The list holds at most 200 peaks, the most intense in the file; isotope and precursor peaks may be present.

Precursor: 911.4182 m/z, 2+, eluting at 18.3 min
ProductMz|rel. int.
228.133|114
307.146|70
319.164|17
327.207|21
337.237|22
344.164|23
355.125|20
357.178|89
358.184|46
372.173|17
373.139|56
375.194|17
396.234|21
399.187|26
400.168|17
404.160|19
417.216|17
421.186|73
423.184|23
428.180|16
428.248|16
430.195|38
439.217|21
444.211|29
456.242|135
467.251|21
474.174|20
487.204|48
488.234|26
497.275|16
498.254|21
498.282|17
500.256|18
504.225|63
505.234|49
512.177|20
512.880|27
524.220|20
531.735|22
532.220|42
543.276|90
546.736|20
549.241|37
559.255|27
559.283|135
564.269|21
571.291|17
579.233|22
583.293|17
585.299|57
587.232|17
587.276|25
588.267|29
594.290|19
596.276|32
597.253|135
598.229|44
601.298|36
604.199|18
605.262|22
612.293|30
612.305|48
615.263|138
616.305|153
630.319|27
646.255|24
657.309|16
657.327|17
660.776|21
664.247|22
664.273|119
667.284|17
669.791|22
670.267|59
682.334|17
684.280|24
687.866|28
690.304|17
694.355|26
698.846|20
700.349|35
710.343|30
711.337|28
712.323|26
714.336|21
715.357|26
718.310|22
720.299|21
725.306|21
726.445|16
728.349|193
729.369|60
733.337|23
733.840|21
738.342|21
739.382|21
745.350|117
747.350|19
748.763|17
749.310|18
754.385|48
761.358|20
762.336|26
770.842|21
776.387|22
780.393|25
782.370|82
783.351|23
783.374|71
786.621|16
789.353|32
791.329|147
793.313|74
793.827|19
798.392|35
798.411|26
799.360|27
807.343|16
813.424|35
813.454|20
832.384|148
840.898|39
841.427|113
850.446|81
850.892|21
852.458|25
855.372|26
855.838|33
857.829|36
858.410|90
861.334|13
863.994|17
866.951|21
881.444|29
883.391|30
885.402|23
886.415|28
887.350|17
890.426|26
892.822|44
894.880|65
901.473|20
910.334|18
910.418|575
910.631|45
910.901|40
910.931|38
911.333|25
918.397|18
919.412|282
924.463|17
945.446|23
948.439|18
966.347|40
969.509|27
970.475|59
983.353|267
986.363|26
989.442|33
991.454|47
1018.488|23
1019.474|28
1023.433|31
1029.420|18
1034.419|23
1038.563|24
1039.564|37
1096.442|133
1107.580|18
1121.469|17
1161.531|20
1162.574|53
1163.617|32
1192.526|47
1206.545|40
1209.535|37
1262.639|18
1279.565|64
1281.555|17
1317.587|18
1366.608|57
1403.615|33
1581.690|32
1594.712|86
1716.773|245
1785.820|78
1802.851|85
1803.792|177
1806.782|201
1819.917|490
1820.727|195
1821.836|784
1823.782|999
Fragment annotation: 375.194 y3 +EAR, 559.283 y5 +PS, 616.305 y6 +G, 745.350 y7 +E, 832.384 y8 +S, 919.412 y9 +S, 1018.488 y10 +V, 1192.526 y11 +C(pam), 1279.565 y12 +S, 1366.608 y13 +S, 733.337 y14++ +V, 1594.712 y15 +E, 228.133 b2 +NL, 357.178 b3 +E, 456.242 b4 +V, 543.276 b5 +S, 630.319 b6 +S, 1206.545 b11, 789.353 y15-NH3++, 439.217 b4-NH3, 612.305 b6-H2O, 885.402 b8-H2O, 886.415 b8-NH3, 1821.836 precursor, 358.184 b3 isotope, 733.840 y14++ isotope
Potential peptides:
#1 NLEVSSC(pam)VSSEGPSEAR [likely, 75%]
Observed mass: 1820.822 Da

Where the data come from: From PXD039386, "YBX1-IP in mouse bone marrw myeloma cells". The sample was obtained from Mus musculus. Recorded for this sample: material: bone marrow myeloma cells; treatment: immunoprecipitation with anti-YBX1 antibody; extract: YBX1 immunoprecipitate, in-gel trypsin digest. The proteins had been digested by trypsin. Instrument used: Q Exactive HF. Fragmentation used: CID.